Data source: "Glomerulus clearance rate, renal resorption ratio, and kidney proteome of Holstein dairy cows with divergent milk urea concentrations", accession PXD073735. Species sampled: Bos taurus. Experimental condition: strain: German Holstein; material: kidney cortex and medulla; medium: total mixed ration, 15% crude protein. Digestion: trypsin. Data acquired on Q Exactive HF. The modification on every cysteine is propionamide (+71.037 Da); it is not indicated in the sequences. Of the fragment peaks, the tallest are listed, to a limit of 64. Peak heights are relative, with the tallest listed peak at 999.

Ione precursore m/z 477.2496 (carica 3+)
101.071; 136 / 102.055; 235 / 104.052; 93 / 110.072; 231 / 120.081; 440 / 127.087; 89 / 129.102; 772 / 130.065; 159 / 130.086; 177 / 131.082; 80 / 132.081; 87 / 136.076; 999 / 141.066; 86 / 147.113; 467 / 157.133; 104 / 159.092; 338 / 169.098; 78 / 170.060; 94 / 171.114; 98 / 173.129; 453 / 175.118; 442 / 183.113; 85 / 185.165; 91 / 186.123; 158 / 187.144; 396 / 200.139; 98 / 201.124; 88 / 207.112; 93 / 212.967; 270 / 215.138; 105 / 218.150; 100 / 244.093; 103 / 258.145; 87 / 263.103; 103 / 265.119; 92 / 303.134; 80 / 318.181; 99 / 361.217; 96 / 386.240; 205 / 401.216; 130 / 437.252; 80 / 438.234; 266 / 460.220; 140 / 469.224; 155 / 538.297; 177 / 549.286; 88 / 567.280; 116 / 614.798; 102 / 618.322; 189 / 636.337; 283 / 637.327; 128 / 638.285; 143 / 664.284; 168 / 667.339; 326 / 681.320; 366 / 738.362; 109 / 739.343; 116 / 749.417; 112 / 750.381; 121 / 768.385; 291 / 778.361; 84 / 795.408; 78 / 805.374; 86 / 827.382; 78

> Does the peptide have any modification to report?
None to report.

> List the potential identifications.
KGSIYSLNEGYAK
Reliability: 0.99

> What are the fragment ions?
| m/z | ion |
|---|---|
| 147.113 | y1 |
| 218.150 | y2 |
| 438.234 | y4 |
| 567.280 | y5 |
| 681.320 | y6 |
| 186.123 | b2 |
| 386.240 | b4 |
| 636.337 | b6 |
| 749.417 | b7 |
| 129.102 | y1-H2O |
| 130.086 | y1-NH3 |
| 200.139 | y2-H2O |
| 201.124 | y2-NH3 |
| 169.098 | b2-NH3 |
| 618.322 | b6-H2O |
| 258.145 | int(GSI) |
| 102.055 | immonium E |
| 136.076 | immonium Y |
Further peaks fit a co-eluting peptide: WTETYVR (2+), giving y1 175.118, y3 437.252, y4 538.297, y5 667.339, y6 768.385